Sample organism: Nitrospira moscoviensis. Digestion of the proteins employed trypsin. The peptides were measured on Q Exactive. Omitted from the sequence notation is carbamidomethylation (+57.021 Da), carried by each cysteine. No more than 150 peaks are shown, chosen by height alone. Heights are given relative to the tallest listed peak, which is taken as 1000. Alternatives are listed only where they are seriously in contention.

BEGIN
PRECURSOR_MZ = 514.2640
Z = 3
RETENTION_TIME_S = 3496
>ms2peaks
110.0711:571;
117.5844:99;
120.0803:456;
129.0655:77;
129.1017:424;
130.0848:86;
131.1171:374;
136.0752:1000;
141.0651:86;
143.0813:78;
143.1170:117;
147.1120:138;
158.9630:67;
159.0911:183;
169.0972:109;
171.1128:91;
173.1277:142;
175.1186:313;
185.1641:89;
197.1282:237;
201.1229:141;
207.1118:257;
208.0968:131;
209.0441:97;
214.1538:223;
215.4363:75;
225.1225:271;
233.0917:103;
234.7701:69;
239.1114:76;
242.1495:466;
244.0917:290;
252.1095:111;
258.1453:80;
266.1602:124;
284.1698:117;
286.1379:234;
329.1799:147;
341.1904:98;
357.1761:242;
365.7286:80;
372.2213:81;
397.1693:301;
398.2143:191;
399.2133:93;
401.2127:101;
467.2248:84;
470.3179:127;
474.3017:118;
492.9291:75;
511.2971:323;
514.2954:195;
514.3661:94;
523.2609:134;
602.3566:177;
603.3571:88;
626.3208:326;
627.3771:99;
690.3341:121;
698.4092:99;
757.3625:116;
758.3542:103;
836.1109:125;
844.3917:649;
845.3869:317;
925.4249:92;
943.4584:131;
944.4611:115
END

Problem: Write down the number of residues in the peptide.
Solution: It has 15 residues.

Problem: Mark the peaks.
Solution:
m/z 110.0711: immonium H
m/z 129.1017: y1-H2O
m/z 130.0848: y1-NH3
m/z 147.1120: y1
m/z 214.1538: a2
m/z 225.1225: b2-NH3
m/z 242.1495: b2
m/z 244.0917: internal-GDA
m/z 252.1095: internal-GGH
m/z 258.1453: internal-AVS
m/z 266.1602: y2-H2O
m/z 284.1698: y2
m/z 286.1379: internal-LGD
m/z 341.1904: y3
m/z 357.1761: internal-LGDA
m/z 398.2143: y4
m/z 511.2971: y5
m/z 626.3208: y6
m/z 757.3625: y7
m/z 844.3917: y8
m/z 943.4584: y9
m/z 944.4611: y9 M+1

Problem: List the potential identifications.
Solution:
1. IQLGDAVSMDLGGHK (confidence 0.99)

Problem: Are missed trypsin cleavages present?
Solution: None were missed.